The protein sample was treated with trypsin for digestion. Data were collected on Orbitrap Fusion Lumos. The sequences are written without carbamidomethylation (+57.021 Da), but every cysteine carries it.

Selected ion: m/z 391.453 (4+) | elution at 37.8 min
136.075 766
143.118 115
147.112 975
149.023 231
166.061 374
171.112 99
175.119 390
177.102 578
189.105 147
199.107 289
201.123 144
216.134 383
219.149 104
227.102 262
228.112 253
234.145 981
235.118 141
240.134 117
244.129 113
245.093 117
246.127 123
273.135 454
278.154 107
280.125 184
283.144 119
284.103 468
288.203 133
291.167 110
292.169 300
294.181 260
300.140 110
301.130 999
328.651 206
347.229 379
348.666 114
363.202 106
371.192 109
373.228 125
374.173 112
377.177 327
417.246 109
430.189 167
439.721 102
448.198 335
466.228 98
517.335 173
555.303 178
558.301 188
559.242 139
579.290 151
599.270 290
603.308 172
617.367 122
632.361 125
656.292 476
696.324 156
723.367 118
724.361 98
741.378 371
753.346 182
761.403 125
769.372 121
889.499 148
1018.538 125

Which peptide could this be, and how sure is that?
FYHPEKEDGLLSK
Estimated confidence: 99%
Competing matches: none

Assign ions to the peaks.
{"y1 +K": 147.11, "y2 +S": 234.15, "y3 +L": 347.23, "y5 +GL": 517.34, "y6 +D": 632.36, "y7 +E": 761.40, "y8 +K": 889.50, "y9 +E": 1018.54, "y10^2+ +P": 558.30, "b3 +FYH": 448.20, "y2-18": 216.13, "b3-18": 430.19, "a2": 283.14, "internal PEKED": 599.27, "internal PEKEDG": 656.29, "immonium Y": 136.08}